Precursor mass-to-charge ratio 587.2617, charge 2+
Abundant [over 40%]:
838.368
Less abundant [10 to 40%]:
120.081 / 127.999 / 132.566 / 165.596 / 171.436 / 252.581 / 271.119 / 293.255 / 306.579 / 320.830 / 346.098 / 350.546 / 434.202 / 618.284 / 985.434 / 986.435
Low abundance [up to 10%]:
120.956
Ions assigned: 120.081 imm. F, 618.284 y(5), 838.368 y(7), 985.434 y(8)
Possible identities: {"TSFGYDQEAR": "90%"}
Modified residues: none
Elemental formula: C50H72N14O19
Cleavages seen: 3 of 9
Observed mass: 1172.509 Da

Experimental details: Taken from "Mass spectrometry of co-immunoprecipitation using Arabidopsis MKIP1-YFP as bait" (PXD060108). Sample species: Arabidopsis thaliana. Digestion of the proteins employed trypsin. Mass spectrometer used: Q Exactive. Peaks come from MaxQuant's processed lists, in which most multiply charged fragments are given as 1+.